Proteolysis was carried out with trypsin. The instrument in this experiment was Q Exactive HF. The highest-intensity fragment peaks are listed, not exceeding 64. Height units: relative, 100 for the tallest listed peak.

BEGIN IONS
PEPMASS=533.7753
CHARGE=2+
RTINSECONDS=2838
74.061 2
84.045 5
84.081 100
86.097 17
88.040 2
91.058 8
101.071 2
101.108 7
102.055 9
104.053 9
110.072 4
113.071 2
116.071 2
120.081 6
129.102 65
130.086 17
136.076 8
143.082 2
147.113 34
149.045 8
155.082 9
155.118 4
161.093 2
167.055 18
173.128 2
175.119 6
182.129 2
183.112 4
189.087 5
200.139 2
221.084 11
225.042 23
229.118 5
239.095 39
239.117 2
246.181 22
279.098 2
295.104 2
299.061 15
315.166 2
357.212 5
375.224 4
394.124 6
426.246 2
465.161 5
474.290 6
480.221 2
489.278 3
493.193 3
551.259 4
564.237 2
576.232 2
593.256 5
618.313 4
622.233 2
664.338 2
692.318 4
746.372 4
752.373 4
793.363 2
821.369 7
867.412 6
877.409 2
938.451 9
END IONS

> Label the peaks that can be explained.
imm. E-H2O (84.045), imm. K-NH3 (84.081), imm. D (88.040), a1 (101.108), imm. E (102.055), y1-H2O (129.102), y1-NH3 (130.086), imm. Y (136.076), y1 (147.113), b2-H2O (182.129), b2-NH3 (183.112), b2 (200.139), y2 (246.181), b3 (315.166), y3-H2O (357.212), y3 (375.224), int(DYD) (394.124), int(ADYD) (465.161), y4 (474.290), int(DYDV) (493.193), b5-NH3 (576.232), b5 (593.256), b6 (692.318), y6 (752.373), b7 (821.369), y7 (867.412), y8 (938.451)

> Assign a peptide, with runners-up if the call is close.
KADYDVEVK
Assignment confidence: 99%
Alternatives: none

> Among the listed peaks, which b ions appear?
b2, b3, b5, b6 and b7.

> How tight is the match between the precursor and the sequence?
Since the calculated m/z is 533.7744, the error works out to +1.7 ppm.

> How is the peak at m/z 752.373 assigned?
The signal at m/z 752.373 is annotated y6: the last 6 residues (YDVEVK), charge 1+.

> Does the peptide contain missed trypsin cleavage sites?
1 skipped, after K1.